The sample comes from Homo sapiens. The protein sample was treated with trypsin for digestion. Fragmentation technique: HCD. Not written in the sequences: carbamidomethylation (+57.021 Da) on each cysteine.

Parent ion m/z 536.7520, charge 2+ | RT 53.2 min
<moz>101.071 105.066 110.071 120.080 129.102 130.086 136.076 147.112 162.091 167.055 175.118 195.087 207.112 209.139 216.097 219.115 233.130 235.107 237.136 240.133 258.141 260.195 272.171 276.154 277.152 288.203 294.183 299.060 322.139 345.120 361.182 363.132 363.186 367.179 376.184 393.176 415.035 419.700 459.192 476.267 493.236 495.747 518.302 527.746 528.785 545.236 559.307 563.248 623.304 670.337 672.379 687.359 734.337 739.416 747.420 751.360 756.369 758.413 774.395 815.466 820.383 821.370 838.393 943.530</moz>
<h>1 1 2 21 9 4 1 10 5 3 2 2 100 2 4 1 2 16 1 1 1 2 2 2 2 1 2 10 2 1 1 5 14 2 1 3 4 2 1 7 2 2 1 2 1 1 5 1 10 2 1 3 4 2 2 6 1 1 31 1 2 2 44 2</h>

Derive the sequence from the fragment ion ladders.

The neutral mass of the precursor (m/z 536.7520, 2+) is 1071.489 Da.

y series read C-terminus first; origin at water plus a proton (19.018):
y1 147.112: +128.094 = K
y2 276.154: +129.042 = E
y3 363.186: +87.032 = S
y4 476.267: +113.081 = L/I
y5 623.304: +147.037 = M(+15.99)
y6 751.360: +128.056 = Q
y7 838.393: +87.033 = S
From the last y ion to the whole peptide (MH+): 234.10 = a gap that could be A + Y, or F + S, or H + P

The b series is read from the N-terminus and starts from a proton (1.007):
b2 235.107: +234.100 = a gap that could be A + Y, or F + S, or H + P
b3 322.139: +87.032 = S

Reading, N- to C-terminus: [gap 234.100]SQM(ox)LSEK (unresolved stretches are given as masses). Mass does not tell L from I, so L stands for either.

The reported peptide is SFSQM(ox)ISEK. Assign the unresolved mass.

234.100 Da is SF, whose residues add up to 234.100.
The whole peptide comes to 1071.491 Da, against 1071.489 measured.

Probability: 99%
Ions assigned: 207.112 [a2+]; 838.393 [y7+]; 774.395 [y7-CH4SO+]; 120.080 [imm(F)]; 235.107 [b2+]; 363.186 [y3+]; 623.304 [y5+]; 147.112 [y1+]; 129.102 [y1-H2O+]; 476.267 [y4+]; 751.360 [y6+]; 559.307 [y5-CH4SO+]; 363.132 [SQM(ox) internal]; 216.097 [SQ internal]; 130.086 [y1-NH3+]; 734.337 [y6-NH3+]; 820.383 [y7-H2O+]; 276.154 [y2+]; 821.370 [y7-NH3+]; 527.746 [prec-H2O++]; 367.179 [y6-H2O++]; 419.700 [y7++]; 322.139 [b3+]; 493.236 [y8++]; 101.071 [imm(Q)]; 376.184 [y6++]; 258.141 [y2-H2O+]; 345.120 [SQM(ox)-H2O internal]